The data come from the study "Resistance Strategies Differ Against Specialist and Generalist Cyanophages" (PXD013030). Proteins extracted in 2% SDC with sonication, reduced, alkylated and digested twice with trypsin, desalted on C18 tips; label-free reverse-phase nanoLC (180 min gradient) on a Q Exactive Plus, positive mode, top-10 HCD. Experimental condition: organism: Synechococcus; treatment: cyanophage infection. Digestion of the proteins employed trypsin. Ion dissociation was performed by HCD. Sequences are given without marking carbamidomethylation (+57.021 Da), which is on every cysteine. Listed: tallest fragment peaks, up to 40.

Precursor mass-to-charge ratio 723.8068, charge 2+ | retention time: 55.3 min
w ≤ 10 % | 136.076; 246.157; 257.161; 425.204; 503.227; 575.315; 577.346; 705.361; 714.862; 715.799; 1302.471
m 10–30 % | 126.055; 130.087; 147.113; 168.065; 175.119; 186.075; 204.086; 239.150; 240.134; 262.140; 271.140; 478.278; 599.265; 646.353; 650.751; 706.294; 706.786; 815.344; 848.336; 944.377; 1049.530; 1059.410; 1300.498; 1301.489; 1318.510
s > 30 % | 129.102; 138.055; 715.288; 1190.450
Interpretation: KQMDETDSSYDK (confident, 99%)
PTMs: none
Precursor mass error: +0.7 ppm
Explained intensity: 66%
Cleavages seen: 9 of 11
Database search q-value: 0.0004
Precursor neutral mass: 1445.599 Da
Assigned peaks: 129.102 y_1-H2O; 1190.450 y_10; 715.288 precursor-NH3++; 599.265 y_5; 1318.510 y_11; 147.113 y_1; 1301.489 y_11-NH3; 1059.410 y_9; 262.140 y_2; 240.134 b_2-NH3; 944.377 y_8; 1300.498 b_11; 239.150 b_2-H2O; 815.344 y_7; 650.751 b_11++; 130.087 y_1-NH3; 848.336 b_7; 425.204 y_3; 503.227 b_4; 257.161 b_2; 136.076 Y immonium